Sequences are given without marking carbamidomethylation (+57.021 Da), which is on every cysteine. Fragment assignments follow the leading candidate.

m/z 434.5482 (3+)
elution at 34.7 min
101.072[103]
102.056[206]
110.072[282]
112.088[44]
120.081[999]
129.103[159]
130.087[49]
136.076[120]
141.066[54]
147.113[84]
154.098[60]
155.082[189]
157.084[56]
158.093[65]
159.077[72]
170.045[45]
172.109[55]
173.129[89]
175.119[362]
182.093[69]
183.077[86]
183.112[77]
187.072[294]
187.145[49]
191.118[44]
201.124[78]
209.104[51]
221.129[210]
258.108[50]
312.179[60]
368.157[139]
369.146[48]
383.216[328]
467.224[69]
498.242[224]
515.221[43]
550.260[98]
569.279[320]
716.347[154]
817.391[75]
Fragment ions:
m/z 101.072: a1
m/z 102.056: immonium E
m/z 110.072: immonium H
m/z 112.088: immonium R-17
m/z 120.081: immonium F
m/z 158.093: y1-17
m/z 159.077: internal GE-28
m/z 172.109: a2
m/z 173.129: internal VT-28
m/z 175.119: y1
m/z 182.093: b2-18
m/z 183.077: b2-17
m/z 183.112: internal VT-18
m/z 187.072: internal GE
m/z 201.124: internal VT
m/z 209.104: internal AH
m/z 258.108: internal AGE
m/z 312.179: y2
m/z 368.157: b4-18
m/z 369.146: b4-17
m/z 383.216: y3
m/z 467.224: b5-18
m/z 498.242: y4
m/z 569.279: y5
m/z 716.347: y6
m/z 817.391: y7
Proposed peptide: QAGEVTFADAHR, probability 0.99
Chemical formula: C55H84N18O19
Error: +5.2 ppm
Explained intensity: 78%
Bonds covered: 7 of 11
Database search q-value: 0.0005

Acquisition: organism=Homo sapiens. Recorded for this sample: treatment: bait: dsDNA with 8-oxo-riboG. Digested with trypsin. Acquired on Q Exactive with HCD.